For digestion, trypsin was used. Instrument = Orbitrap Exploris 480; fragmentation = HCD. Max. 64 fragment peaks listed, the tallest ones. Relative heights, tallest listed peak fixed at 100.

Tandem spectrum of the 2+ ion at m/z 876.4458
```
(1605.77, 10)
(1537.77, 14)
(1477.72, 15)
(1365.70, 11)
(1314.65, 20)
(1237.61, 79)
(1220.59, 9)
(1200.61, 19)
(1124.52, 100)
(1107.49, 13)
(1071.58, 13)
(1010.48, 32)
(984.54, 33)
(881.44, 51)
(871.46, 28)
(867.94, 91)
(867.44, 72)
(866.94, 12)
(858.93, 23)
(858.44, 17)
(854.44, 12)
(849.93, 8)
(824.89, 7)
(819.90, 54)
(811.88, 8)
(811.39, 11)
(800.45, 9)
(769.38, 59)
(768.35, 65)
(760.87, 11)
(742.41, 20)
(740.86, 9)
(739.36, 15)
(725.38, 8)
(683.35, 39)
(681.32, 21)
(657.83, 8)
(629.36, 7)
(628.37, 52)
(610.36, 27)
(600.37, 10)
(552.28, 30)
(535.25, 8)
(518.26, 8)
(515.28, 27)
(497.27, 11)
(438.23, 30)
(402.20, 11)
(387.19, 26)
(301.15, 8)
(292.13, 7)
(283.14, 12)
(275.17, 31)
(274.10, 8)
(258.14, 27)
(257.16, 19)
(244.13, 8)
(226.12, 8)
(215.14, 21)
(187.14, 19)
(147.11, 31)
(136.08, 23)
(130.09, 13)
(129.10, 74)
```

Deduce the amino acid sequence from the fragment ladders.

The uncharged mass of the precursor at m/z 876.4458 (2+) is 1750.877 Da.

y series (read from the C-terminus; start 19.018, water plus a proton):
y1 147.11: +128.09 = K
y2 275.17: +128.06 = Q
y3 438.23: +163.06 = Y
y4 552.28: +114.05 = N
y5 681.32: +129.04 = E
y6 768.35: +87.03 = S
y7 881.44: +113.09 = L/I
y8 1010.48: +129.04 = E
y9 1124.52: +114.04 = N
y10 1237.61: +113.09 = L/I
y11 1365.70: +128.09 = K
y13 1537.77: +172.07 = a gap that could be A + T
MH+ - last y ion: 214.11 = a gap that could be D + V, or L/I + T

b series (read from the N-terminus; start 1.007, a proton):
b2 215.14: +214.13 = a gap that could be L/I + T
b4 387.19: +172.05 = a gap that could be D + G
b5 515.28: +128.09 = K
b6 628.37: +113.09 = L/I
b7 742.41: +114.04 = N
b8 871.46: +129.05 = E
b9 984.54: +113.08 = L/I
b10 1071.58: +87.04 = S
b11 1200.61: +129.03 = E
b12 1314.65: +114.04 = N
b13 1477.72: +163.07 = Y
b14 1605.77: +128.05 = Q
The gap from the last b ion to the whole peptide (MH+, less water) is 128.10, which corresponds to K

That gives {214.13}{172.05}KLNELSENYQK; these steps do not settle the rest. Read L as L or I.

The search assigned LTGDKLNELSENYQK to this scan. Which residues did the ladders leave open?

The gap of 214.13 is LT, calculated 214.132.
The gap of 172.05 is GD, calculated 172.048.
The whole peptide comes to 1750.874 Da, against 1750.877 measured.

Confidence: 99%
Matched peaks: y1 at 147.11 | y2 at 275.17 | y3 at 438.23 | y4 at 552.28 | y5 at 681.32 | y6 at 768.35 | y7 at 881.44 | y8 at 1010.48 | y9 at 1124.52 | y10 at 1237.61 | y11 at 1365.70 | y11^2 at 683.35 | y12^2 at 740.86 | y13 at 1537.77 | y13^2 at 769.38 | y14^2 at 819.90 | b2 at 215.14 | b4 at 387.19 | b5 at 515.28 | b6 at 628.37 | b7 at 742.41 | b8 at 871.46 | b9 at 984.54 | b10 at 1071.58 | b11 at 1200.61 | b12 at 1314.65 | b12^2 at 657.83 | b13 at 1477.72 | b13^2 at 739.36 | b14 at 1605.77 | y1-H2O at 129.10 | y1-NH3 at 130.09 | y2-H2O at 257.16 | y2-NH3 at 258.14 | y4-NH3 at 535.25 | y9-NH3 at 1107.49 | y10-NH3 at 1220.59 | y13-NH3^2 at 760.87 | y14-NH3^2 at 811.39 | b5-H2O at 497.27 | b6-H2O at 610.36 | b7-NH3 at 725.38 | b8-NH3 at 854.44 | a2 at 187.14 | a6 at 600.37 | p-H2O^2 at 867.44 | p-NH3^2 at 867.94 | int(DK) at 244.13 | int(TGD) at 274.10 | int(YQ) at 292.13 | int(GDK) at 301.15 | int(TGDK) at 402.20 | immonium Y at 136.08